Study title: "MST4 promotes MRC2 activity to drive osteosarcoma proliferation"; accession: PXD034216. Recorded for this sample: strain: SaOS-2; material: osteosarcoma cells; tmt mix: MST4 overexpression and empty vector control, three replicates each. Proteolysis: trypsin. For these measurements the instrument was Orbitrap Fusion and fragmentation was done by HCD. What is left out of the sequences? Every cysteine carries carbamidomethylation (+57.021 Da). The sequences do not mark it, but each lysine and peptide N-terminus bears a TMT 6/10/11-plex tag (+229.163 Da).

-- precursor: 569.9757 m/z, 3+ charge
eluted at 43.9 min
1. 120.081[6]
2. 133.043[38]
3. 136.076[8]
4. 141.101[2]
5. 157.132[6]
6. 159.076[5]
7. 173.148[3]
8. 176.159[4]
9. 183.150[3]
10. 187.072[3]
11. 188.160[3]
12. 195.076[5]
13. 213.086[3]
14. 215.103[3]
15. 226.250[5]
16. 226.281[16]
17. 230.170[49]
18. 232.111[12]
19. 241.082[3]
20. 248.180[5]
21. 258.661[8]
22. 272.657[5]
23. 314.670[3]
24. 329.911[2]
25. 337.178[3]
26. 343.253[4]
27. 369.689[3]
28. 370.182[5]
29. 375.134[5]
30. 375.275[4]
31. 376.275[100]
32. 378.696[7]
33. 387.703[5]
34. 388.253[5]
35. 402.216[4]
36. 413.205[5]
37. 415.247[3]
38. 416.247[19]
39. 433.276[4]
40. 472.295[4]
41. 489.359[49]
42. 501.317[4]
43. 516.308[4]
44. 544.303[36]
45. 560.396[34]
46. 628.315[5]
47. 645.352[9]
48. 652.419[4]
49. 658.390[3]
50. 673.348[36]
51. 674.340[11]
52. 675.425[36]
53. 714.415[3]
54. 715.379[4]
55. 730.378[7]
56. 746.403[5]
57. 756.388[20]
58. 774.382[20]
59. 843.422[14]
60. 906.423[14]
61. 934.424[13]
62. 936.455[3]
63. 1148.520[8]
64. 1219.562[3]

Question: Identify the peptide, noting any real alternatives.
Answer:
  WQETCVDAIK	99%

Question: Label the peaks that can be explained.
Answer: 376.275 y1+; 489.359 y2+; 560.396 y3+; 675.425 y4+; 416.247 b1+; 544.303 b2+; 673.348 b3+; 934.424 b5+; 1148.520 b7+; 1219.562 b8+; 658.390 y4-NH3+; 756.388 b4-H2O+; 388.253 a1+; 516.308 a2+; 645.352 a3+; 159.076 internal DA-CO; 187.072 internal DA; 215.103 internal VD; 375.134 internal CVD; 133.043 Imm-C(cam); 230.170 cleaved tag

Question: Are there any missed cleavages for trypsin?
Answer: No missed cleavages.

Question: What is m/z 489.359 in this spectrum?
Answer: m/z 489.359 is due to y2+, that is, the last 2 residues (IK), charge 1+.

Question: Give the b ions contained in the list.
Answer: b1, b2, b3, b5, b7 and b8.